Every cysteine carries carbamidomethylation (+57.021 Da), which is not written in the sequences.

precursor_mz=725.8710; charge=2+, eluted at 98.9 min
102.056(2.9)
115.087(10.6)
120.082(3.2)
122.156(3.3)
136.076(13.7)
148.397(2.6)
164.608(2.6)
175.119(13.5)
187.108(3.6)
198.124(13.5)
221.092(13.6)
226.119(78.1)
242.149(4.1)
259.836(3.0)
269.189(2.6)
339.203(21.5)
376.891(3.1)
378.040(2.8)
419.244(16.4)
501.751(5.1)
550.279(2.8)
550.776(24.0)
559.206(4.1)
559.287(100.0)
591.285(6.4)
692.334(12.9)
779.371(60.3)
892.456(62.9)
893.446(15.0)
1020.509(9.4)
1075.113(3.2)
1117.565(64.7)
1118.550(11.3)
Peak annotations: 559.287 b5, 226.119 PQ internal, 1117.565 y10, 892.456 y8, 779.371 y7, 550.776 y10-NH3(2+), 339.203 IPQ internal, 419.244 y3, 136.076 immonium Y, 221.092 b2, 198.124 PQ-CO internal, 175.119 y1, 692.334 y6, 1020.509 y9, 501.751 y9-H2O(2+), 242.149 QI internal, 550.279 y10-H2O(2+)
Potential peptides:
1) YGIPQISTGDMLR, 99%
Precursor error: -0.8 ppm
Intensity explained: 87%
Backbone bonds with an ion: 8 of 12
Protein match: Adenylate kinase (adk, P69442)
Residues: 24-36
Organism: Escherichia coli
Order not shown by the fragments: Y1-G2, T8-D10, M11-L12

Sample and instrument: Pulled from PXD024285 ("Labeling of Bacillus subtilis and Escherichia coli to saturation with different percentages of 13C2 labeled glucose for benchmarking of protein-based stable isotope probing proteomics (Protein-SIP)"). Organisms in this study: Escherichia coli and Bacillus subtilis subsp. subtilis 6051-HGW. Protein cleavage by trypsin. Data were collected with HCD fragmentation on Q Exactive Plus.